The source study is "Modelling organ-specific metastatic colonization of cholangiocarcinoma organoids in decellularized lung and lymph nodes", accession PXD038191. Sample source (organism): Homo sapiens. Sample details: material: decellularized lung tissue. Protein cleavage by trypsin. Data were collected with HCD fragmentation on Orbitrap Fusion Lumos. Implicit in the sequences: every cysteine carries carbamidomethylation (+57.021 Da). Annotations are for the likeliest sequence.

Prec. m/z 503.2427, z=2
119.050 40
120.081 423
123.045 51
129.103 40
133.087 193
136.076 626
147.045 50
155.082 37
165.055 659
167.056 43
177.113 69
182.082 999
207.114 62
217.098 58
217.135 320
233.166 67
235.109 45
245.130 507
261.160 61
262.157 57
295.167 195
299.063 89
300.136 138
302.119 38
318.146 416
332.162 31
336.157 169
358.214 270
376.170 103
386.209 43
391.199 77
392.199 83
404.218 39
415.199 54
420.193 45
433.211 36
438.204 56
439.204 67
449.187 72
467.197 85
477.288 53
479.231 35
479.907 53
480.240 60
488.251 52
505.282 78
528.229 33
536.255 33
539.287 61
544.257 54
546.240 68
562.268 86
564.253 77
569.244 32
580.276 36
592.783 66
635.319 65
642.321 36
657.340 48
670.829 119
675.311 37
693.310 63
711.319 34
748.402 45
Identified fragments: 120.081 is immonium F; 136.076 is immonium Y; 182.082 is y1; 207.114 is a2; 217.098 is b2-H2O; 217.135 is int. PF-CO; 233.166 is int. FI-CO; 235.109 is b2; 245.130 is int. PF; 261.160 is int. FI; 295.167 is y2; 318.146 is b3-H2O; 336.157 is b3; 358.214 is int. PFI; 376.170 is int. MPF; 439.204 is a4; 449.187 is b4-H2O; 467.197 is b4; 536.255 is a5; 539.287 is y4; 546.240 is b5-H2O; 564.253 is b5; 693.310 is b6-H2O; 711.319 is b6
Best hit: FSTMPFIY
Chance of being right: 0.50
Could also be: FSTMPFLY (prob. 0.50)
Observed mass: 1004.471 Da